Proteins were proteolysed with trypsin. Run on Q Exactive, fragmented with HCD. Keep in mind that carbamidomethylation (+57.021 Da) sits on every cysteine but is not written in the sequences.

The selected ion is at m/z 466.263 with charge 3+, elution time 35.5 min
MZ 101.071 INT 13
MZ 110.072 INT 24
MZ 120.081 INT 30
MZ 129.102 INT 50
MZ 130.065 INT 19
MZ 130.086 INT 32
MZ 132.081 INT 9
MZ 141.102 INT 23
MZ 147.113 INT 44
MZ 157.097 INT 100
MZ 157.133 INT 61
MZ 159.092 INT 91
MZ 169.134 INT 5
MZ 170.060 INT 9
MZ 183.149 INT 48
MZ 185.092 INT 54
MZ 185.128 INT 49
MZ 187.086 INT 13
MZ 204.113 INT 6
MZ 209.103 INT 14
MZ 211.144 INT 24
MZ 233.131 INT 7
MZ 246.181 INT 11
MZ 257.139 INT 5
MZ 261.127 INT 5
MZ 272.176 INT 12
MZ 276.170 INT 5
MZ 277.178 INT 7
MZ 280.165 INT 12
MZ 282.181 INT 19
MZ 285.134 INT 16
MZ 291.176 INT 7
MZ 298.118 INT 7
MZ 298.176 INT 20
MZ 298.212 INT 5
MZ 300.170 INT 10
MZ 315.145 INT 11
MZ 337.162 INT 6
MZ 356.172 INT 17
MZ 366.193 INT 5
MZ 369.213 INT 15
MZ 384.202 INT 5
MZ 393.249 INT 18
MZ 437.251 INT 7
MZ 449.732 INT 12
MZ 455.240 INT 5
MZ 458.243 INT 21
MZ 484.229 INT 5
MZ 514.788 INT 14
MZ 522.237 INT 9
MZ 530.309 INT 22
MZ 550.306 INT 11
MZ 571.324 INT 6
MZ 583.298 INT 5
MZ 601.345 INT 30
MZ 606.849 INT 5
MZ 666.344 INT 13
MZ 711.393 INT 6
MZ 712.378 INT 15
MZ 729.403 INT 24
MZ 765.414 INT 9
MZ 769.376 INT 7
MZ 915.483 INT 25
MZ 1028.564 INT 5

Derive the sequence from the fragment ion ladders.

A neutral mass of 1395.767 Da follows from the precursor at m/z 466.263 with charge 3+.

Stepping through the y ions from the C-terminus, beginning from water plus a proton (19.018):
y1 147.113: +128.095 = K
y2 246.181: +99.068 = V
y3 393.249: +147.068 = F
y4 530.309: +137.060 = H
y5 601.345: +71.036 = A
y6 729.403: +128.058 = Q
y7 915.483: +186.080 = W
y8 1028.564: +113.081 = L/I
End of the y ladder to MH+: 368.21 = an unresolved gap

b ions, from the N-terminus, starting at a proton (1.007):
b2 185.092: +184.085 = a gap that could be P + S
b3 298.176: +113.084 = L/I
b4 369.213: +71.037 = A

That gives [184.085 Da]LALWQAHFVK; these steps do not settle the rest. I and L are not distinguished.

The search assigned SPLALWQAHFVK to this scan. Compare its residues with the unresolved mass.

Gap 184.085 -> SP (184.085)
Whole peptide: calculated 1395.766 Da, measured 1395.767.

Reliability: 0.99
Peak assignments:
immonium Q 101.071
immonium H 110.072
immonium F 120.081
y1-H2O 129.102
y1-NH3 130.086
y1 147.113
a2 157.097
internal LA-CO 157.133
immonium W 159.092
internal PL-CO 183.149
b2 185.092
internal LA 185.128
internal AH 209.103
internal PL 211.144
y2 246.181
internal HF-CO 257.139
internal LW-CO 272.176
b3-H2O 280.165
internal PLA 282.181
internal HF 285.134
b3 298.176
internal LAL 298.212
internal LW 300.170
internal WQ 315.145
internal QAH 337.162
internal AHF 356.172
b4 369.213
internal HFV 384.202
y3 393.249
y11+++ 437.251
y7-NH3++ 449.732
internal AHFV 455.240
y7++ 458.243
internal QAHF 484.229
y8++ 514.788
y4 530.309
y9++ 550.306
y5 601.345
y10++ 606.849
y6-NH3 712.378
y6 729.403
y7 915.483
y8 1028.564